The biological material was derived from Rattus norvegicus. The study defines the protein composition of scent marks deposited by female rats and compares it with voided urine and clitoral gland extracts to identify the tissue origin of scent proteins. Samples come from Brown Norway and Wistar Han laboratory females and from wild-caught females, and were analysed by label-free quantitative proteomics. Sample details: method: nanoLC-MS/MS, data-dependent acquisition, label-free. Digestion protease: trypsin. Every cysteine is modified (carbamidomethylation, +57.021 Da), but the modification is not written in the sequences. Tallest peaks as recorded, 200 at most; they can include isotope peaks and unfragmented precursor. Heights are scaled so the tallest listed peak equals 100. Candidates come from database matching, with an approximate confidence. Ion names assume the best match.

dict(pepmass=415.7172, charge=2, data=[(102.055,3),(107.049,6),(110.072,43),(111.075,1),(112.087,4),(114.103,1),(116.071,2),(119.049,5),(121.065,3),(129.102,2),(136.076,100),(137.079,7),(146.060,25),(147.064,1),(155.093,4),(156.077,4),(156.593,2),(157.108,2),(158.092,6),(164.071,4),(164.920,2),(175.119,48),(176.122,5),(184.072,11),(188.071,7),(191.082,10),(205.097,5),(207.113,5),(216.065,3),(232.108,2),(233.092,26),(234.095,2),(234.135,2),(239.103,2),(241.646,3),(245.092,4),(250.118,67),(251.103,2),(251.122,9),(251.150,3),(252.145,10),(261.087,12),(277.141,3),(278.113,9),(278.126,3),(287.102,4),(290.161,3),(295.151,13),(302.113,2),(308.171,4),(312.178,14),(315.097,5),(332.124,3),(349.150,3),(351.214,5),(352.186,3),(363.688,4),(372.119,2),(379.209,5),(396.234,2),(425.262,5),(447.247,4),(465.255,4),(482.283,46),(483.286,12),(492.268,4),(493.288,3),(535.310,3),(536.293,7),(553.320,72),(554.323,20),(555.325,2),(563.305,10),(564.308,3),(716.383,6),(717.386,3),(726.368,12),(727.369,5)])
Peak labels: y1 +R 175.119; y2 +H 312.178; y3 +L 425.262; y4 +G 482.283; y4²⁺ 241.646; y5 +A 553.320; y6 +Y 716.383; b2 +NY 278.113; b3 +A 349.150; y1-H2O 157.108; y1-NH3 158.092; y2-NH3 295.151; y4-NH3 465.255; y5-NH3 536.293; b2-NH3 261.087; b3-NH3 332.124; a2 250.118; internal LH 251.150; internal GLH 308.171; internal AGLH 379.209; immonium H 110.072; immonium R-NH3 112.087; immonium Y 136.076; immonium H iso1 111.075; immonium Y iso1 137.079; y1 iso1 176.122; a2 iso1 251.122; y4 iso1 483.286; y5 iso1 554.323; y5 iso2 555.325; y6 iso1 717.386
Candidate: NYAGLHR (confidence 99%)
Molecular formula: C36H55N13O10 | Theoretical neutral mass: 829.4195 Da | Precursor error: +0.4 ppm | Bonds covered: 6 of 6 | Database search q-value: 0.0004 | Taxon: Rattus norvegicus